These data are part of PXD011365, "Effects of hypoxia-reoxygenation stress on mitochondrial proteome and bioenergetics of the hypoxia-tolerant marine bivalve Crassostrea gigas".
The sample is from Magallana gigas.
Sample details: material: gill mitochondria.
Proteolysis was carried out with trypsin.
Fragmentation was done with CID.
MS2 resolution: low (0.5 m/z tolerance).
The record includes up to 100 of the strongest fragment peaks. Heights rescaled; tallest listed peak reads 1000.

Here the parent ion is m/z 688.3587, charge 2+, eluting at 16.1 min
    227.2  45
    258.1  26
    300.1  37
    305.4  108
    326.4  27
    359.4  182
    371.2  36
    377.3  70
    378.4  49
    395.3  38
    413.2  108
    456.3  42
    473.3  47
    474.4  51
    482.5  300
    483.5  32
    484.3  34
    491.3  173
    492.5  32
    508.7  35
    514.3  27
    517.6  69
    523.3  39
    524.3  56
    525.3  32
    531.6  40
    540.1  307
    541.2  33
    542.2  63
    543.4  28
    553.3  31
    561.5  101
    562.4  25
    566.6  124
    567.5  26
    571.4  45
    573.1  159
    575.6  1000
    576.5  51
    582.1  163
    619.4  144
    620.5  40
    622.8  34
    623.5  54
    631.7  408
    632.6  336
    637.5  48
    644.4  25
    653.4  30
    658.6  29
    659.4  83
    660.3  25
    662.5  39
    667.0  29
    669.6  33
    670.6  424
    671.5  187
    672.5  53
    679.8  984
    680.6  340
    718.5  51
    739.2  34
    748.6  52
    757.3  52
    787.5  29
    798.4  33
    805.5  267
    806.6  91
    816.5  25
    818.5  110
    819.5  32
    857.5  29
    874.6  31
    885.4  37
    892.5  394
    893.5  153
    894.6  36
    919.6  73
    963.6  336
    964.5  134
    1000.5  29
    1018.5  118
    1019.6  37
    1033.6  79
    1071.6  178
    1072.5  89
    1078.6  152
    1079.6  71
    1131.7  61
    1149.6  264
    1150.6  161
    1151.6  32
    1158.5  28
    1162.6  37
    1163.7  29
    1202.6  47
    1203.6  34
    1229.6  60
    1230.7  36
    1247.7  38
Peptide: LLADASGEKGESAK (prob. 99%)
Theoretical neutral mass: 1374.6991 Da
Explained intensity: 59%
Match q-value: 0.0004
Protein: NADH dehydrogenase [ubiquinone] 1 alpha subcomplex subunit 7 (A0A8W8K8P3)
Position in protein: 78-91
Taxon: Magallana gigas
Identified fragments: 227.2 b2, 305.4 y3, 395.3 b4-H2O, 413.2 b4, 456.3 a5, 482.5 y10 2+, 484.3 b5, 491.3 y5, 492.5 y5 isotope, 540.1 y11 2+, 553.3 b6-H2O, 571.4 b6, 575.6 y12 2+, 619.4 y6, 620.5 y6 isotope, 631.7 y13 2+, 679.8 precursor-H2O 2+, 757.3 b8, 787.5 y8-H2O, 805.5 y8, 806.6 y8 isotope, 857.5 a9, 874.6 y9-H2O, 892.5 y9, 893.5 y9 isotope, 963.6 y10, 964.5 y10 isotope, 1071.6 b11, 1072.5 b11 isotope, 1078.6 y11, 1079.6 y11 isotope, 1131.7 y12-H2O, 1149.6 y12, 1150.6 y12 isotope, 1229.6 b13, 1230.7 b13 isotope